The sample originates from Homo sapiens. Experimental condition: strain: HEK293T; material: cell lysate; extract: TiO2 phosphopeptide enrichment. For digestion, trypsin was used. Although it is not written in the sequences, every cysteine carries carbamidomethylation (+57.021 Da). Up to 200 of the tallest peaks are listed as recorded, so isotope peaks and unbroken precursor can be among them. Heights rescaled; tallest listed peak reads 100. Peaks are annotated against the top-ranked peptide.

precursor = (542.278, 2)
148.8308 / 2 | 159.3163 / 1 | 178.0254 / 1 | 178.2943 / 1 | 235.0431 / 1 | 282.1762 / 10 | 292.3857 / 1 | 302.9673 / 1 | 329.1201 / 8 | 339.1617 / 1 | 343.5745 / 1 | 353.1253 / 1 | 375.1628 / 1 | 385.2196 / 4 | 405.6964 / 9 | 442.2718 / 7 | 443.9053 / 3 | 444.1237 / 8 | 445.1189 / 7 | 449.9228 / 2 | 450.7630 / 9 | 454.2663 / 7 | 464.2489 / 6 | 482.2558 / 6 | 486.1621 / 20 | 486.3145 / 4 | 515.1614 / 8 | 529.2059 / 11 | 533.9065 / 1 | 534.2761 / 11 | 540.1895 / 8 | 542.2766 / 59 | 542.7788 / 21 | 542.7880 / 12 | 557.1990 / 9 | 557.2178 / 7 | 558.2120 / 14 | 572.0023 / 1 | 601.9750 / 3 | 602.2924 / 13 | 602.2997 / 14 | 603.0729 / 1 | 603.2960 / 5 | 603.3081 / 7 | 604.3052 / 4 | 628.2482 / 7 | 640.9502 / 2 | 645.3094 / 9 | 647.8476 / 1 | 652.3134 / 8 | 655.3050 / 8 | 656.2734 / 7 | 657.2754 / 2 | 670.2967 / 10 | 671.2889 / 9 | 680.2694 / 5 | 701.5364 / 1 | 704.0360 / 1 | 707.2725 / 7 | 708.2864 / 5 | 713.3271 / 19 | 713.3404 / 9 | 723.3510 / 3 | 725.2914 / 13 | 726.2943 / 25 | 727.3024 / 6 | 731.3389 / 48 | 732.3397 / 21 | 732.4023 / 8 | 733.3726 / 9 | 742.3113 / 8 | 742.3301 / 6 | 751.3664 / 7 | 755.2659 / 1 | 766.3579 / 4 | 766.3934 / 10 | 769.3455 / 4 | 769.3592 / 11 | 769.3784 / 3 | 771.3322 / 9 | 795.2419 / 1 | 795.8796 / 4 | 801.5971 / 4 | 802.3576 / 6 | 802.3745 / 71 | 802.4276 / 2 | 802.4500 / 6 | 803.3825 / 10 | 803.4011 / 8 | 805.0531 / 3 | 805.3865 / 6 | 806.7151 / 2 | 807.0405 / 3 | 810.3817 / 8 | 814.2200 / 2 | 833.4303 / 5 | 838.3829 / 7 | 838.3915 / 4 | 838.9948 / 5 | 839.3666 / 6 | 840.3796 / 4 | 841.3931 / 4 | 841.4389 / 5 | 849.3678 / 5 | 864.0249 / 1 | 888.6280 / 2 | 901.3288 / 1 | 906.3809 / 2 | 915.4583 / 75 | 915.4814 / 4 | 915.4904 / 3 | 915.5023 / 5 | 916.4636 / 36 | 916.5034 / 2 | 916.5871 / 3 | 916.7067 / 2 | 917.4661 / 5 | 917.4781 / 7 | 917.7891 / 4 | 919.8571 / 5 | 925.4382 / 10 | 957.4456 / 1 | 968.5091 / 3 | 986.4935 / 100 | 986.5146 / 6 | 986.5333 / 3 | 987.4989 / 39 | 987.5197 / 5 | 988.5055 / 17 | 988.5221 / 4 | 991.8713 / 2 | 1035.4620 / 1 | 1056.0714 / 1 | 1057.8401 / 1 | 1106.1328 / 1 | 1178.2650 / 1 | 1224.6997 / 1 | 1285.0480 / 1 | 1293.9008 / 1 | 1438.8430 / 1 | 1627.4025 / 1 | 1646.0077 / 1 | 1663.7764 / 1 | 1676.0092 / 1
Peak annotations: 602.2924 y4, 731.3389 y5, 802.3745 y6, 915.4583 y7, 986.4935 y8, 282.1762 b3, 482.2558 b5, 725.2914 b6, 838.3829 b7, 713.3271 y5-H2O, 464.2489 b5-H2O, 707.2725 b6-H2O, 454.2663 a5, 810.3817 a7, 542.2766 precursor^2, 486.1621 int. EY[Phospho]I, 557.1990 int. IAEY[Phospho], 542.7788 precursor^2+i, 603.2960 y4+i, 732.3397 y5+i, 803.3825 y6+i, 987.4989 y8+i, 988.5055 y8+2i
Possible peptides:
#1 PAIAEY[Phospho]IVK: 99%
Modifications: phosphorylation on Y6
Chemical formula: C48H79N10O16P
Calculated mass: 1082.5413 Da
Bonds covered: 7 of 8
From protein: Histone-lysine N-methyltransferase SUV39H2 (SUV39H2, Q9H5I1)
Protein positions: 121-129
Organism: Homo sapiens
Measured neutral mass: 1082.541 Da
Order not shown by the fragments: V8-K9